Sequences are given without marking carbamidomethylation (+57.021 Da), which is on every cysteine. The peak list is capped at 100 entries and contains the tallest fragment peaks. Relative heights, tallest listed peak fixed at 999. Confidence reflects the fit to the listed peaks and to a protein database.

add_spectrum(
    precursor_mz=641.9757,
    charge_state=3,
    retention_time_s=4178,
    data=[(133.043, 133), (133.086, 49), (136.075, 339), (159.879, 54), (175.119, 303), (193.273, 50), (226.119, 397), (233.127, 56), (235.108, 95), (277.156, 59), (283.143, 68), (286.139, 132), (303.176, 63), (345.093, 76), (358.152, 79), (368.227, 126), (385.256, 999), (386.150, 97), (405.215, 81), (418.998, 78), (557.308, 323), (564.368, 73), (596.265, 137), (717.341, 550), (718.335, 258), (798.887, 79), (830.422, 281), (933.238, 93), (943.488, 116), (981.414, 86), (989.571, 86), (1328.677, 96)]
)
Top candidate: IGDFYPQCLLCGDPLR
Assignment confidence: 0.99
Chemical formula: C85H130N22O25S2
Precursor mass error: +1.8 ppm
Intensity explained: 79%
Bond coverage: 8 of 15
Protein: Purine nucleoside phosphorylase DeoD-type (deoD, P56463)
Position in protein: 9-24
Taxon: Helicobacter pylori
Residues the ladder does not order: I1-D3, F4-Y5, P6-C8, G12-D13, P14-L15
Annotated peaks: imm C(cam) 133.04; imm Y 136.08; y1 175.12; int(PQ) 226.12; b3 286.14; y3-NH3 368.23; y3 385.26; int(PQC) 386.15; y5 557.31; b5 596.27; y6 717.34; y6+i 718.34; y7 830.42; y8 943.49; b8 981.41; y11 1328.68

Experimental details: The sample: organism: Helicobacter pylori. enzyme=trypsin.